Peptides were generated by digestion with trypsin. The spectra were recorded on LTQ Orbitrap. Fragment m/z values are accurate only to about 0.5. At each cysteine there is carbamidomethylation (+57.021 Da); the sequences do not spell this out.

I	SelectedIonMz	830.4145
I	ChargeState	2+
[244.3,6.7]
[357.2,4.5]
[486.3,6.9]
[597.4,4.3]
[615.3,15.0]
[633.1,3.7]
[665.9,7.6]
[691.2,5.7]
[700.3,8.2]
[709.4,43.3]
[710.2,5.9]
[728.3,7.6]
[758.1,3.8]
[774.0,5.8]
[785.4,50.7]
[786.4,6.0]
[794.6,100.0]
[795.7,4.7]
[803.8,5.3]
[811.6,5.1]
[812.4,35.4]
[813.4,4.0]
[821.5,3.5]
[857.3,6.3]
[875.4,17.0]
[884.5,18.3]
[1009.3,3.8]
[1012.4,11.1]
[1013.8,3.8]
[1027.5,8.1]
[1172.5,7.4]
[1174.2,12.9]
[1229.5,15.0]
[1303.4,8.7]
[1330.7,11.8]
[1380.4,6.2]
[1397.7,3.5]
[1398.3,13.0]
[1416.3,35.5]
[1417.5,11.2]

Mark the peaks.
785.4: y7+, 709.4: y13++, 1416.3: b13+, 884.5: y8+, 875.4: b8+, 615.3: y5+, 1229.5: y11+, 1174.2: b11+, 1330.7: y12+, 1012.4: y9+, 1303.4: b12+, 700.3: y13-H2O++, 1027.5: b10-H2O+, 728.3: y6+, 665.9: y12++, 1172.5: y10+, 486.3: y4+, 244.3: y2+, 857.3: b8-H2O+, 786.4: y7+ M+1, 774.0: y14++, 357.2: y3+, 597.4: y5-H2O+, 758.1: b7-H2O+, 821.5: prec-H2O++

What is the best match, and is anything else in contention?
IESTGCQVGLEELPK
Conf.: 99%

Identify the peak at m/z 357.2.
Ion y3+ is the peak at m/z 357.2: the last 3 residues (LPK), charge 1+.